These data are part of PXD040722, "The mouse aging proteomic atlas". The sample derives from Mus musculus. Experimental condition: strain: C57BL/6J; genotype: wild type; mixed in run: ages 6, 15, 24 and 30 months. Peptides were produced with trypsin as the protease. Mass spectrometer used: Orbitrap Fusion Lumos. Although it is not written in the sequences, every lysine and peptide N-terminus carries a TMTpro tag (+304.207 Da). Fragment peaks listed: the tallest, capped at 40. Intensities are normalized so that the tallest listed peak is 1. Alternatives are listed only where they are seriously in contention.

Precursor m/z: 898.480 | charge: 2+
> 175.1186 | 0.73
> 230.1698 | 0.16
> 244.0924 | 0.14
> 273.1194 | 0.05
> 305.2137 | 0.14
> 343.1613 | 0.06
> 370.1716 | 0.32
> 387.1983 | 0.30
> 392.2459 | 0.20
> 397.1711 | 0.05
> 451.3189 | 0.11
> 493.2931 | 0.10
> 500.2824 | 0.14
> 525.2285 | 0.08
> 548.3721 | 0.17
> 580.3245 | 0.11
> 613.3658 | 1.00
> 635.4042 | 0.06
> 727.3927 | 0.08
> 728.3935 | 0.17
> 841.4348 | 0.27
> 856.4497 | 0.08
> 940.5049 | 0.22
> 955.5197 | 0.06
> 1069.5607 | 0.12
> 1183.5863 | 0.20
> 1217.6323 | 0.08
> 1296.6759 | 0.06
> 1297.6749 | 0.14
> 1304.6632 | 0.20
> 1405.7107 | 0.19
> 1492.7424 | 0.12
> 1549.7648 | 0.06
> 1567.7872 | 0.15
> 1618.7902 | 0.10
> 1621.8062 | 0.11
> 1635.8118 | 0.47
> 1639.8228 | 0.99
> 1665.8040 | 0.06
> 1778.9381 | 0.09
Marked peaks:
m/z 175.1186: y1 +R
m/z 387.1983: y3 +PD
m/z 500.2824: y4 +L
m/z 613.3658: y5 +L
m/z 728.3935: y6 +D
m/z 856.4497: y7 +Q
m/z 955.5197: y8 +V
m/z 1069.5607: y9 +N
m/z 392.2459: b1 +S
m/z 493.2931: b2 +T
m/z 580.3245: b3 +S
m/z 727.3927: b4 +F
m/z 841.4348: b5 +N
m/z 940.5049: b6 +V
m/z 1183.5863: b8 +QD
m/z 1296.6759: b9 +L
m/z 273.1194: y2-17
m/z 370.1716: y3-17
m/z 244.0924: internal QD
m/z 343.1613: internal VQD
m/z 305.2137: cleaved tag
Candidates, best first:
- STSFNVQDLLPDR (confident, 99%)
PTMs: only the fixed ones
Chemical formula: C72[13C]7H127N19[15N]2O26
Monoisotopic mass: 1794.9437 Da
Matched intensity: 57%
Backbone bonds with an ion: 11 of 12
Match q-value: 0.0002
From protein: Myosin light chain kinase, smooth muscle (Mylk, Q6PDN3)
Position in protein: 1408-1420
Species: Mus musculus
Neutral mass: 1794.945 Da
Order not fixed by the main ion series: P11-D12